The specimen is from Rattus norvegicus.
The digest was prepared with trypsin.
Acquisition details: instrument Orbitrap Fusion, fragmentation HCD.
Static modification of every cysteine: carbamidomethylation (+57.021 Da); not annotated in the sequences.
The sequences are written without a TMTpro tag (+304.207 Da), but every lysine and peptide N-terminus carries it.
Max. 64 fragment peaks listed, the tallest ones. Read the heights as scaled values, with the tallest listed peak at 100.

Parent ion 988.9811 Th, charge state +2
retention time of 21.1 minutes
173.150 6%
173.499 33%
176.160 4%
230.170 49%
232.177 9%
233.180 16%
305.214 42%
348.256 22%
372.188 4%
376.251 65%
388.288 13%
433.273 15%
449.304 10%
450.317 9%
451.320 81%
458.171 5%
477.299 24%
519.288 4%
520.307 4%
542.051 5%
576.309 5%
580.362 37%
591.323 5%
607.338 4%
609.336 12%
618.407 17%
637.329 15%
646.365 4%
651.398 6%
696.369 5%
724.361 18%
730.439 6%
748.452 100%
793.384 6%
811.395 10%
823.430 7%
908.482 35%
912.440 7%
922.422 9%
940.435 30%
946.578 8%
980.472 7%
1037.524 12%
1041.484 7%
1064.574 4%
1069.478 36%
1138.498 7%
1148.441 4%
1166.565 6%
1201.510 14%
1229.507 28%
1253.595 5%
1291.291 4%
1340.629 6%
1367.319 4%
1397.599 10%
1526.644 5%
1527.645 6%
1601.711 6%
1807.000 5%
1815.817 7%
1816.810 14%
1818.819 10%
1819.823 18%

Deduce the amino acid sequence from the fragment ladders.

The neutral mass is 1975.948 Da for the 2+ precursor at m/z 988.9811.

The y ladder begins at 19.018 (water plus a proton) and is read from the C-terminus:
y1 451.320: +432.302 = K(+304.21)
y2 580.362: +129.042 = E
y3 651.398: +71.036 = A
y4 748.452: +97.054 = P
y5 908.482: +160.030 = C(+57.02)
y6 1037.524: +129.042 = E
y7 1166.565: +129.041 = E
y8 1253.595: +87.030 = S
y9 1340.629: +87.034 = S
y11 1601.711: +261.082 = maybe C(+57.02) + T, or M(+15.99) + N; order not shown
The last y ion falls 375.24 short of MH+, which corresponds to A with the terminal +304.21

The b series goes from the N-terminus, and its starting value is a proton (1.007):
b1 376.251: +375.244 = A with the terminal +304.21
b2 477.299: +101.048 = T
b3 637.329: +160.030 = C(+57.02)
b4 724.361: +87.032 = S
b5 811.395: +87.034 = S
b6 940.435: +129.040 = E
b7 1069.478: +129.043 = E
b8 1229.507: +160.029 = C(+57.02)
b10 1397.599: +168.092 = maybe A + P; order not shown
b11 1526.644: +129.045 = E
From the last b ion up to MH+ less water: 432.30 = K(+304.21)

Calculated mass 1975.948 Da; matched peptide ATCSSEECPAEK.

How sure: 0.99
Fragment assignments:
m/z 305.21: tag ion
m/z 348.26: a1
m/z 376.25: b1
m/z 449.30: a2
m/z 451.32: y1
m/z 458.17: int ECPA
m/z 477.30: b2
m/z 580.36: y2
m/z 609.34: a3
m/z 637.33: b3
m/z 651.40: y3
m/z 696.37: a4
m/z 724.36: b4
m/z 730.44: y4-H2O
m/z 748.45: y4
m/z 793.38: b5-H2O
m/z 811.40: b5
m/z 908.48: y5
m/z 912.44: a6
m/z 922.42: b6-H2O
m/z 940.44: b6
m/z 980.47: precursor-NH3 2+
m/z 1037.52: y6
m/z 1041.48: a7
m/z 1069.48: b7
m/z 1166.57: y7
m/z 1201.51: a8
m/z 1229.51: b8
m/z 1253.60: y8
m/z 1340.63: y9
m/z 1397.60: b10
m/z 1526.64: b11
m/z 1527.65: b11 13C
m/z 1601.71: y11